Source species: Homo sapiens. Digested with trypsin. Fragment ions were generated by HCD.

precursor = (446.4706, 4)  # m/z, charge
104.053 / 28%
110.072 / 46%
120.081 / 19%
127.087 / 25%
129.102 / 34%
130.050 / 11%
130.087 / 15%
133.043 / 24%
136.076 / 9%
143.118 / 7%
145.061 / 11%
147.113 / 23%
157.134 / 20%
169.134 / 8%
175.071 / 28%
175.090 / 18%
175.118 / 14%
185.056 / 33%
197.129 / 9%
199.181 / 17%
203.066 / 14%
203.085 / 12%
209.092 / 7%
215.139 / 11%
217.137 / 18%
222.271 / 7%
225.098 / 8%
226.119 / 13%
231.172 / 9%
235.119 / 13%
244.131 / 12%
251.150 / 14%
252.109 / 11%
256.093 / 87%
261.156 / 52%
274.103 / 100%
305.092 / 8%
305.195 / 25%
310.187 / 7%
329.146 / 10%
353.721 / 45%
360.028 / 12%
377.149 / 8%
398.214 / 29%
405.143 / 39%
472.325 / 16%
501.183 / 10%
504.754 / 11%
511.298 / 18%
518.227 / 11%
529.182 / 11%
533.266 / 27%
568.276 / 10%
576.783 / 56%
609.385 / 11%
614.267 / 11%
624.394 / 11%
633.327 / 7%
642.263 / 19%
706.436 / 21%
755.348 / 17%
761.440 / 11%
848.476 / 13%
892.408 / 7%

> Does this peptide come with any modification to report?
Yes, specifically carbamidomethylation on C9.

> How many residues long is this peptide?
It contains 16 residues.

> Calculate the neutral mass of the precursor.
1781.853 Da [(m/z − 1.00728) × 4].

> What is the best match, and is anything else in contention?
DSAMLLSGC[Carbamidomethyl]SHLLHNK
Conf.: confident

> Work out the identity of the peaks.
104.053,Imm-M
110.072,Imm-H
129.102,y1-H2O
130.087,y1-NH3
133.043,Imm-C(cam)
145.061,SG internal
147.113,y1
175.071,a2
175.090,AM-CO internal
185.056,b2-H2O
203.066,b2
203.085,AM internal
225.098,SH internal
244.131,y2-NH3
251.150,HL internal
252.109,HN internal
256.093,b3-H2O
261.156,y2
274.103,b3
305.092,SGC[Carbamidomethyl] internal
377.149,a4
398.214,y3
405.143,b4
504.754,y8²⁺
511.298,y4
518.227,b5
533.266,y9²⁺
576.783,y10²⁺
633.327,y11²⁺
761.440,y6
848.476,y7

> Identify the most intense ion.
The ion b3 accounts for m/z 274.103: the first 3 residues (DSA), charge 1+.

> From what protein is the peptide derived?
UDP-glucuronosyltransferase 1A1 (UGT1A1, P22309), residues 119 to 134.